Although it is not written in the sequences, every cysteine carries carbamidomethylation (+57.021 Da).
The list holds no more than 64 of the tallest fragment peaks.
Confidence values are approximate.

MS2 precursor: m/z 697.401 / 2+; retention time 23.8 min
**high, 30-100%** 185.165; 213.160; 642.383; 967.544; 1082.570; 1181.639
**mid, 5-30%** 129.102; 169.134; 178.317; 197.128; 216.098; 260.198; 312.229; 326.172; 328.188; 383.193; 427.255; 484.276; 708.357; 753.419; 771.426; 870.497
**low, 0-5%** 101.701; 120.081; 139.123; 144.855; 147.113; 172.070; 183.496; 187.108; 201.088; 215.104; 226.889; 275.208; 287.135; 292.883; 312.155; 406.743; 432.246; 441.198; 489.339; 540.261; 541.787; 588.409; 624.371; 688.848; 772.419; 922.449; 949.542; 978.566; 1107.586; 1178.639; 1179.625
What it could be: {"VIVDPVEPLGDLK": "near certain"}
Mods: none
Molecular formula: C64H108N14O20
Calculated monoisotopic mass: 1392.7864 Da
Share of listed intensity explained: 87%
Bonds covered: 9 of 12
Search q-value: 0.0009
Taxon: Xenopus laevis
Observed mass: 1392.787 Da
Explained peaks: 147.113: y1, 260.198: y2, 432.246: y4, 642.383: y6, 771.426: y7, 870.497: y8, 967.544: y9, 484.276: y9++, 1082.570: y10, 541.787: y10++, 1181.639: y11, 213.160: b2, 312.229: b3, 427.255: b4, 129.102: y1-H2O, 624.371: y6-H2O, 753.419: y7-H2O, 949.542: y9-H2O, 185.165: a2, 169.134: PV-CO internal, 187.108: VD-CO internal, 197.128: PV internal, 215.104: VD internal, 312.155: VDP internal, 326.172: PVE internal, 328.188: IVD internal, 383.193: PLGD internal, 441.198: DPVE internal

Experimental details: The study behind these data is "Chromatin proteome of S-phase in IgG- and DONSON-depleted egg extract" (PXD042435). Sample organism: Xenopus laevis. Conditions of this sample: material: egg extract replicating chromatin; fraction: band 06. Digestion was done with trypsin. The spectra were recorded on Orbitrap Fusion Lumos.